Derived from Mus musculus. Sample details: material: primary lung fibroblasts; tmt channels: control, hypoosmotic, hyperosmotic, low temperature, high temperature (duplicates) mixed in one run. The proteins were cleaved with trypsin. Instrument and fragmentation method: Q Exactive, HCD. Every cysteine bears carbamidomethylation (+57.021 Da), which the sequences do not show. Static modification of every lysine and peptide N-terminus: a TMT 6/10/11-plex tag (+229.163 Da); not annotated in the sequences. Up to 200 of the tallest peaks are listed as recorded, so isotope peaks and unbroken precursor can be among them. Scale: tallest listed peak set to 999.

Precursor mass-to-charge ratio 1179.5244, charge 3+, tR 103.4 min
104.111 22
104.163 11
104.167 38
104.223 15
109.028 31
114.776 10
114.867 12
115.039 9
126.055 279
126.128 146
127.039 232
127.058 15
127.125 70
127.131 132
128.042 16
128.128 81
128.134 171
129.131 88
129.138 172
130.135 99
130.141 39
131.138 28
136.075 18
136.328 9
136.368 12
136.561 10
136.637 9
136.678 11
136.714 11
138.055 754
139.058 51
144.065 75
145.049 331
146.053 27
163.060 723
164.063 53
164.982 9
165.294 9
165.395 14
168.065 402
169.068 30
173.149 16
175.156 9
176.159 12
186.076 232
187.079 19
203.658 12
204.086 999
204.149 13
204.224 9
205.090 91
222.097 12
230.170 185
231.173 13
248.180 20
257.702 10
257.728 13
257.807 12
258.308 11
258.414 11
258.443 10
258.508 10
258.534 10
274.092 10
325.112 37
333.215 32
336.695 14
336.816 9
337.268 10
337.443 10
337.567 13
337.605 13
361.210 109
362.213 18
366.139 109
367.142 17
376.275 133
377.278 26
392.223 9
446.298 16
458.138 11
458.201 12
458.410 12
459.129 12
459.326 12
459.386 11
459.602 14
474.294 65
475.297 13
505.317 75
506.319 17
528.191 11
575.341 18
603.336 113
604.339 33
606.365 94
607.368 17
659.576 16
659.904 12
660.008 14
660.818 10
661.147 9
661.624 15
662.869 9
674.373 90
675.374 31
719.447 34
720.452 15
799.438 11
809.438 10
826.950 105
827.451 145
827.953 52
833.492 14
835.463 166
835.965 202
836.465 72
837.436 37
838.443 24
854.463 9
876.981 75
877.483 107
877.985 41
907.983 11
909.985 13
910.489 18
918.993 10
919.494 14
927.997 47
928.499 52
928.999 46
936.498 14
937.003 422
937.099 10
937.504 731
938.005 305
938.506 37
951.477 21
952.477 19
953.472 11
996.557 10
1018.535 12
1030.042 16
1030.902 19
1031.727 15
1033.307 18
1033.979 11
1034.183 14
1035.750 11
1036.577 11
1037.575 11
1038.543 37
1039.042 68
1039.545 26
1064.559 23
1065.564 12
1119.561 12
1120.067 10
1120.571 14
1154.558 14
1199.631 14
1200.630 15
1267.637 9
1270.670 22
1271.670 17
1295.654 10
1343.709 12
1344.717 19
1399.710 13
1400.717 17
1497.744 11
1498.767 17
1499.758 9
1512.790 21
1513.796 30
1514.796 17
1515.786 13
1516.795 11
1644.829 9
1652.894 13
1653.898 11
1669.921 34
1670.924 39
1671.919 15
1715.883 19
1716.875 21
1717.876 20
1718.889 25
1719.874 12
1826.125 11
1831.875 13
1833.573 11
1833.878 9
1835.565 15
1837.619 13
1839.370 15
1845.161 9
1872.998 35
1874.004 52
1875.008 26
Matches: {"MLEAYN(+1864.63)LTEK picked at isotope +2": "90%"}
PTMs: an N-glycan of composition HexNAc2Hex9 on N6 | Chemical formula: C139[13C]8H242N16[15N]2O77S | Monoisotopic mass: 3533.5504 Da | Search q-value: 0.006 | Source protein: Collagen alpha-1(XII) chain (Col12a1, Q60847) | Order taken from the database: none
Ions assigned: 126.128 reporter ion; 127.125 reporter ion; 127.131 reporter ion; 128.128 reporter ion; 128.134 reporter ion; 129.131 reporter ion; 129.138 reporter ion; 130.135 reporter ion; 130.141 reporter ion; 131.138 reporter ion; 136.075 imm Y; 138.055 HexNAc fragment; 139.058 HexNAc fragment isotope; 144.065 HexNAc fragment; 168.065 HexNAc-2H2O; 169.068 HexNAc-2H2O isotope; 186.076 HexNAc-H2O; 187.079 HexNAc-H2O isotope; 204.086 HexNAc; 205.090 HexNAc isotope; 230.170 tag ion; 231.173 tag ion isotope; 333.215 a1; 361.210 b1; 362.213 b1 isotope; 366.139 HexHexNAc; 367.142 HexHexNAc isotope; 376.275 y1; 377.278 y1 isotope; 446.298 a2; 474.294 b2; 475.297 b2 isotope; 505.317 y2; 506.319 y2 isotope; 575.341 a3; 603.336 b3; 604.339 b3 isotope; 606.365 y3; 607.368 y3 isotope; 674.373 b4; 675.374 b4 isotope; 719.447 y4; 720.452 y4 isotope; 809.438 a5; 833.492 y5; 835.463 Y0²⁺; 835.965 Y0²⁺ isotope; 836.465 Y0²⁺ 2nd isotope; 837.436 b5; 838.443 b5 isotope; 937.003 Y1²⁺; 937.504 Y1²⁺ isotope; 938.005 Y1²⁺ 2nd isotope; 938.506 Y1²⁺ 3rd isotope; 951.477 b6; 952.477 b6 isotope; 953.472 b6 2nd isotope; 1038.543 Y2²⁺; 1039.042 Y2²⁺ isotope; 1039.545 Y2²⁺ 2nd isotope; 1064.559 b7; 1065.564 b7 isotope; 1119.561 Y3²⁺; 1120.067 Y3²⁺ isotope; 1120.571 Y3²⁺ 2nd isotope; 1669.921 Y0; 1670.924 Y0 isotope; 1671.919 Y0 2nd isotope; 1872.998 Y1; 1874.004 Y1 isotope; 1875.008 Y1 2nd isotope